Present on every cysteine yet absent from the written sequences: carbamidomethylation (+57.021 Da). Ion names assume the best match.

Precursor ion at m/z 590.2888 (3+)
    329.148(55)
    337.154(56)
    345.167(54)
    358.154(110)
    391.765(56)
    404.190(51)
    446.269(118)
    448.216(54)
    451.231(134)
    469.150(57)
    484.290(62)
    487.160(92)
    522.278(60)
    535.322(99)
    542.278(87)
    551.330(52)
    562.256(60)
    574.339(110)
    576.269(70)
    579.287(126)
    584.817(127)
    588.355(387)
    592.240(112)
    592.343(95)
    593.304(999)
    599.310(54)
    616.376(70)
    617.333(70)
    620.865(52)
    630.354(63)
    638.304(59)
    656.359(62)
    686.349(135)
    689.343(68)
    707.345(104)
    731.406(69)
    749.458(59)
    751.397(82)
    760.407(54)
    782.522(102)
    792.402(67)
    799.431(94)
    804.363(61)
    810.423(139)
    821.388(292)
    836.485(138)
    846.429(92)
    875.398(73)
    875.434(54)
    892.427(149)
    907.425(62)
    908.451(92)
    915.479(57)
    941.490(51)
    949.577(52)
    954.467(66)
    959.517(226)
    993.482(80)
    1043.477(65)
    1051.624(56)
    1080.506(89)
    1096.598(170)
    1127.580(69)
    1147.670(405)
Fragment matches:
* 451.231 = y(3) +FER
* 579.287 = y(4) +Q
* 707.345 = y(5) +Q
* 821.388 = y(6) +N
* 892.427 = y(7) +A
* 993.482 = y(8) +T
* 1080.506 = y(9) +S
* 358.154 = b(3) +IED
* 542.278 = b(5) +IA
* 689.343 = b(6) +F
* 562.256 = y(4)-NH3
* 345.167 = y(5)-H2O(2+)
* 804.363 = y(6)-NH3
* 875.398 = y(7)-NH3
* 404.190 = int(QQF)
Sequence: IEDIAFSTANQQFER
Confidence: high, 99%
Lower-ranked matches: -
Matched intensity: 22%
Bond coverage: 9 of 14
Residues whose order the peaks leave open: I1-D3, I4-A5, F13-R15

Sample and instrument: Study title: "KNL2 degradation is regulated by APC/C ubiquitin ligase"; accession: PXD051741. The sample under study is from Arabidopsis thaliana. Cleavage enzyme: trypsin. Instrument | maXis.